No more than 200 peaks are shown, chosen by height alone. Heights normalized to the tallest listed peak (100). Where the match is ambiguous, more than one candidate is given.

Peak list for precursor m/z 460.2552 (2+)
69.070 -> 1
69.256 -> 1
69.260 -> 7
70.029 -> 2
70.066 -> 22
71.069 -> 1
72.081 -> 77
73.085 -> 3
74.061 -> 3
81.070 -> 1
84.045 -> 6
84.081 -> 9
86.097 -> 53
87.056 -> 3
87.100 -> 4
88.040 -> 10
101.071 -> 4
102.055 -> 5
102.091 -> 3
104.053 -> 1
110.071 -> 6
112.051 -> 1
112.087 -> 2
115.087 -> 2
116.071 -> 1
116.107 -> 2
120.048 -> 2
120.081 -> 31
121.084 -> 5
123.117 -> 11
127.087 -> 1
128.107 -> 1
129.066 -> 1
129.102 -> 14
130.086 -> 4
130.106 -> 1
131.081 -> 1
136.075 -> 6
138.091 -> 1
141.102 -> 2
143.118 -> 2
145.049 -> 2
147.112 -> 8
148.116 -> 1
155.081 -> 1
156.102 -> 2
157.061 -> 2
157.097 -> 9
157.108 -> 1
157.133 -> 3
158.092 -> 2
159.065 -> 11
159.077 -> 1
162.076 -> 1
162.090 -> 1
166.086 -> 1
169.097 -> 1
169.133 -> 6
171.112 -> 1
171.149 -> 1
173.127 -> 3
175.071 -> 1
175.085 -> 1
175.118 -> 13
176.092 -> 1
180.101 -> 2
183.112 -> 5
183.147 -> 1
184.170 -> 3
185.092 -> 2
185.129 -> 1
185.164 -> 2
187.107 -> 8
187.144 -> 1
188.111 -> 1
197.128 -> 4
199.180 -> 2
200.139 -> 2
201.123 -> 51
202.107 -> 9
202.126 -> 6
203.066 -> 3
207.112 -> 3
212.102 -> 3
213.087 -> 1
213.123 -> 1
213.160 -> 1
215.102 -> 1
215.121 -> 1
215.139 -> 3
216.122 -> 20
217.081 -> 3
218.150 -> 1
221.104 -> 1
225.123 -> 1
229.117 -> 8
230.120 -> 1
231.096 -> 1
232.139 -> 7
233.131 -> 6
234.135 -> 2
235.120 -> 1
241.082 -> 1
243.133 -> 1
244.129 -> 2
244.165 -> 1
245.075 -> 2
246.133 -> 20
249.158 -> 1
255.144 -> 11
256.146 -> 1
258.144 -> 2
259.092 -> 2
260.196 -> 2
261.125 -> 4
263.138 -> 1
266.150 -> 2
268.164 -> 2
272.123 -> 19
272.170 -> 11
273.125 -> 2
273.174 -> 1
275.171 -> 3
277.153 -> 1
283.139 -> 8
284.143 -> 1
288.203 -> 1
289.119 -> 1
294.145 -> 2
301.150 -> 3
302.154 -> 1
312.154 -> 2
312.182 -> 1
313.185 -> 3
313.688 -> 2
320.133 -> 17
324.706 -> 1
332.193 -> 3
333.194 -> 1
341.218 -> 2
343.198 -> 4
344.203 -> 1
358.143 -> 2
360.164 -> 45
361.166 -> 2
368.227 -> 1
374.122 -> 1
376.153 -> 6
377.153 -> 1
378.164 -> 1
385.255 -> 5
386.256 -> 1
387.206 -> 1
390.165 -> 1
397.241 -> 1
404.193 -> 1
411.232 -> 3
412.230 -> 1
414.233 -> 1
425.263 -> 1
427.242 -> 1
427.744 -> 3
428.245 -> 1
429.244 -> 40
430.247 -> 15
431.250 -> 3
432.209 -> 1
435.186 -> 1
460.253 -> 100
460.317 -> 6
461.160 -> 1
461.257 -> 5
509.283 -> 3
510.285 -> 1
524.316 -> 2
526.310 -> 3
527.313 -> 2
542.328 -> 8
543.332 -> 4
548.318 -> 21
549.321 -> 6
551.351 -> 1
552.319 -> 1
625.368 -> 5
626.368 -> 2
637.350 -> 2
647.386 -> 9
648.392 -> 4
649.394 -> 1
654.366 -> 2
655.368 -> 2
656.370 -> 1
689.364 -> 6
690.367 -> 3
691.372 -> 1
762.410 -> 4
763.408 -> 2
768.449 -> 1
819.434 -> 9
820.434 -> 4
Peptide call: VGDVYIPR selected as M+1
P(correct): 90%
Formula: C42H67N11O12; Explained intensity: 32%; Backbone bonds with an ion: 7 of 7; Stretches of unproven order: none
Matched peaks:
m/z 70.066: immonium P
m/z 71.069: immonium P 13C
m/z 72.081: immonium V
m/z 73.085: immonium V 13C
m/z 86.097: immonium L/I
m/z 87.100: immonium L/I 13C
m/z 88.040: immonium D
m/z 112.087: immonium R-NH3
m/z 129.102: a2
m/z 130.106: a2 13C
m/z 136.075: immonium Y
m/z 157.097: b2
m/z 157.108: y1-H2O
m/z 158.092: y1-NH3
m/z 175.118: y1
m/z 244.129: a3
m/z 255.144: y2-NH3
m/z 256.146: y2-NH3 13C
m/z 266.150: y4-NH3++
m/z 272.123: b3
m/z 272.170: y2
m/z 273.125: b3 13C
m/z 273.174: y2 13C
m/z 368.227: y3-NH3
m/z 378.164: int(DVY)
m/z 385.255: y3
m/z 386.256: y3 13C
m/z 435.186: int(GDVY)
m/z 548.318: y4
m/z 549.321: y4 13C
m/z 647.386: y5
m/z 648.392: y5 13C
m/z 649.394: y5 13C2
m/z 762.410: y6
m/z 763.408: y6 13C
m/z 819.434: y7
m/z 820.434: y7 13C

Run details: The analysed material came from Danio rerio. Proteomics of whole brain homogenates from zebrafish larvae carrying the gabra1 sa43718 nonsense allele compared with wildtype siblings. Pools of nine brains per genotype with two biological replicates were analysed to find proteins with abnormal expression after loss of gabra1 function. Experimental condition: material: whole brain homogenate. The protease used was trypsin. The spectra were recorded on Q Exactive.